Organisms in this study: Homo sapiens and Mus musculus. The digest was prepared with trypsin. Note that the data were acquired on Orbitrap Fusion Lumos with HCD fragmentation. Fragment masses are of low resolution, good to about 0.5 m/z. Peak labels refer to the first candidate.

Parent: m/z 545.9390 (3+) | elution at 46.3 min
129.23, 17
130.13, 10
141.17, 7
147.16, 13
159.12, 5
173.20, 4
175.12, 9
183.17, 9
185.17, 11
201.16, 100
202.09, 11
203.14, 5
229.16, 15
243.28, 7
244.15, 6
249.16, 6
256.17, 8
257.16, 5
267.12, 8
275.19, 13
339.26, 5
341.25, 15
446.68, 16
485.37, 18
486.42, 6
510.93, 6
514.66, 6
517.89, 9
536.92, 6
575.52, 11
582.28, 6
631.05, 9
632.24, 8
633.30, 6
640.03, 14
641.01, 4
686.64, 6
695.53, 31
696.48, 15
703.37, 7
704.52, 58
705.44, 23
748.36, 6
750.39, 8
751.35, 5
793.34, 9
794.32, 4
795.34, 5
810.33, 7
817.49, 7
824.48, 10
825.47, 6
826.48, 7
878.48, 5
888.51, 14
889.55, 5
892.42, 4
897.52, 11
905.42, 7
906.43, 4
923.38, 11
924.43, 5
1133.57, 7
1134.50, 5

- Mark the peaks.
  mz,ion
147.16,y1
201.16,a2
229.16,b2
243.28,y4++
275.19,y2
485.37,y4
486.42,y4 isotope
517.89,y8++
575.52,y9++
631.05,y10-H2O++
640.03,y10++
695.53,y11-H2O++
704.52,y11++
810.33,b7
826.48,y6
897.52,y7

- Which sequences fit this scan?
  DLEEDHAC[Nethylmaleimide]IPIKK (confident, 98%)

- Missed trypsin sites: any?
  1 in total, after K12.